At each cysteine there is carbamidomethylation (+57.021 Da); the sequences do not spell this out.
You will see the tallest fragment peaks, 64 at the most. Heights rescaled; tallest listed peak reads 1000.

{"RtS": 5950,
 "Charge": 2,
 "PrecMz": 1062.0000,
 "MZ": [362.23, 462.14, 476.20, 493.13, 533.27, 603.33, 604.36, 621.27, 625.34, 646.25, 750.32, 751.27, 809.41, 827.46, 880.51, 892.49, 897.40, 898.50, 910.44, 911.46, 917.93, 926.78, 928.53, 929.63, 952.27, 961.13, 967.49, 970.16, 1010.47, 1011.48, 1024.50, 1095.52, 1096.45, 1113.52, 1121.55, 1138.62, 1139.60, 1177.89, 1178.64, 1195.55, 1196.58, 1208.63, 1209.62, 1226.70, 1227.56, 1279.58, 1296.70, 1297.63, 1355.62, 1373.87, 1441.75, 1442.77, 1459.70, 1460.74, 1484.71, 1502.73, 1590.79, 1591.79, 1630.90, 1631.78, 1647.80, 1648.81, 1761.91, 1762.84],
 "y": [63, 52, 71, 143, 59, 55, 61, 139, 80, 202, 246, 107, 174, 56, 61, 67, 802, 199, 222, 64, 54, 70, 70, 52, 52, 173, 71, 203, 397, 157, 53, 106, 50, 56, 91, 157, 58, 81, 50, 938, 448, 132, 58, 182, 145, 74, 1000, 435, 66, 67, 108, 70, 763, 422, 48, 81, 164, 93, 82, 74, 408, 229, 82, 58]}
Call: LASGFGMYTGQIFEQMTNK, probability 0.99
PTMs: none
Calculated monoisotopic mass: 2121.9863 Da
Matched intensity: 93%
Bond coverage: 13 of 18
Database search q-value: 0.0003
From protein: Solute-binding protein family 5 domain-containing protein (mhp164, Q601N8)
Stretches of unproven order: L1-A2, S3-F5, T17-K19
Marked peaks: [(362.23, "y3"), (493.13, "y4"), (533.27, "b6"), (603.33, "y5-H2O"), (604.36, "y5-NH3"), (621.27, "y5"), (646.25, "b7-H2O"), (750.32, "y6"), (751.27, "y6 iso1"), (809.41, "b8-H2O"), (827.46, "b8"), (880.51, "y7-NH3"), (897.40, "y7"), (898.50, "y7 iso1"), (910.44, "b9-H2O"), (911.46, "b9-H2O iso1"), (928.53, "b9"), (929.63, "b9 iso1"), (961.13, "y17-H2O^2"), (967.49, "b10-H2O"), (970.16, "y17^2"), (1010.47, "y8"), (1011.48, "y8 iso1"), (1095.52, "b11-H2O"), (1113.52, "b11"), (1121.55, "y9-NH3"), (1138.62, "y9"), (1139.60, "y9 iso1"), (1178.64, "y10-NH3"), (1195.55, "y10"), (1196.58, "y10 iso1"), (1208.63, "b12-H2O"), (1226.70, "b12"), (1227.56, "b12 iso1"), (1279.58, "y11-NH3"), (1296.70, "y11"), (1297.63, "y11 iso1"), (1355.62, "b13-H2O"), (1441.75, "y12-H2O"), (1442.77, "y12-H2O iso1"), (1459.70, "y12"), (1460.74, "y12 iso1"), (1484.71, "b14-H2O"), (1502.73, "b14"), (1590.79, "y13"), (1591.79, "y13 iso1"), (1630.90, "b15"), (1631.78, "b15 iso1"), (1647.80, "y14"), (1648.81, "y14 iso1"), (1761.91, "b16"), (1762.84, "b16 iso1")]

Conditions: Species in the dataset: Mesomycoplasma hyopneumoniae 232 and Mycoplasma feriruminatoris. Recorded for this sample: strain: 232; material: cells; medium: Hayflick medium without glucose with 0.5% sodium pyruvate; time: 48 h growth. Proteolysis: trypsin. Measured on LTQ Orbitrap Velos (CID). Low-resolution MS/MS; allow 0.5 m/z on fragment masses.